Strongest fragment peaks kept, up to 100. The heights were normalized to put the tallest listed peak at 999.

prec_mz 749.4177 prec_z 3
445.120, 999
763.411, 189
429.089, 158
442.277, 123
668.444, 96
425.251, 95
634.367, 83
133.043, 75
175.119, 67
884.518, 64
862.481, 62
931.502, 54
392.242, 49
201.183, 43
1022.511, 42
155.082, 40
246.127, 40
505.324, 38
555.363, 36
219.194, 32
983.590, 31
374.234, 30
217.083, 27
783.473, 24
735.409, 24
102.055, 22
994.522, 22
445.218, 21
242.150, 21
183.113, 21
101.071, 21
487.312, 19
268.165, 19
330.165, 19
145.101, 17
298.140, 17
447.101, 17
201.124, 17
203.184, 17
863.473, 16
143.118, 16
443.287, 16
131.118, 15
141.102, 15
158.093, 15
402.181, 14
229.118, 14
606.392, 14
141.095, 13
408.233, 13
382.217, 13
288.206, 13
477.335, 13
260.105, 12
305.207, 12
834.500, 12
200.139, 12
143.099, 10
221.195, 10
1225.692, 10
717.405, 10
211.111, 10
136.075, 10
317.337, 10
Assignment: [iTRAQ8plex]-SLEEVC[Carbamidomethyl]LQVTDLLPGLR, 0.99
Calculated mass: 2245.2295 Da
Explained intensity: 42%
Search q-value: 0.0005
Precursor neutral mass: 2245.231 Da
Labelled peaks:
763.411: b4
442.277: y4
668.444: y6
425.251: y4-NH3
634.367: b3
133.043: imm C(cam)
175.119: y1
884.518: y8
862.481: b5
392.242: b1
1022.511: b6
505.324: b2
555.363: y5
983.590: y9
783.473: y7
735.409: a4
102.055: imm E
994.522: a6
101.071: imm Q
487.312: b2-H2O
268.165: int(LPG)
330.165: int(TDL)
863.473: b5 iso1
443.287: y4 iso1
158.093: y1-NH3
402.181: int(C[Carbamidomethyl]LQ)
288.206: y2
477.335: a2
305.207: intact tag

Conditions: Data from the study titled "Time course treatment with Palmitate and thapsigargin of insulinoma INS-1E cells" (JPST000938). Organism of origin: Rattus rattus. Sample details: material: INS-1E insulinoma cells; strain: INS-1E. Enzymatic digestion was performed using trypsin. Run on LTQ Orbitrap Velos, fragmented with HCD.